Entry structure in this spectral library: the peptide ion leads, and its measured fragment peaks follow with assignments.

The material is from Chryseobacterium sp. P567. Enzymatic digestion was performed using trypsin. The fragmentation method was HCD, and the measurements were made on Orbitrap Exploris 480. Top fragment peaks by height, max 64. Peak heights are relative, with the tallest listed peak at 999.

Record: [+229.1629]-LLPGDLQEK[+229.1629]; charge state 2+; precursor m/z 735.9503
112.841 49
125.407 11
146.199 10
173.149 46
175.156 29
186.153 23
188.160 14
202.078 115
229.167 10
230.170 542 intact tag
270.108 43 int(PGD)
315.259 230 a_1
342.272 36
343.254 755 b_1
355.198 17
376.276 181 y_1
383.192 32 int(LPGD)
412.349 21
428.343 136 a_2
455.337 12
456.338 671 b_2
487.307 14 y_2-H2O
505.318 132 y_2
508.285 102 y_7 2+
511.251 29 int(PGDLQ)
553.391 11 b_3
564.827 43 y_8 2+
610.413 18 b_4
615.365 10 y_3-H2O
616.350 25 y_3-NH3
633.377 119 y_3
640.295 30 int(PGDLQE)
658.306 10
671.384 12
712.947 12
725.439 237 b_5
726.945 36 parent-H2O 2+
746.460 299 y_4
786.398 23
838.521 45 b_6
857.435 11
858.438 19
859.434 33
860.444 42
861.468 43
918.508 89 y_6
938.588 11 a_7
966.580 42 b_7
973.530 12
997.547 34 y_7-H2O
998.536 24 y_7-NH3
1015.561 999 y_7
1095.625 53 b_8
1110.629 12 y_8-H2O
1113.635 30
1128.645 228 y_8
1241.729 67
1296.748 21
1298.754 33
1312.769 51
1313.765 102
1314.768 186
1315.776 221
Confidence: very high, 99%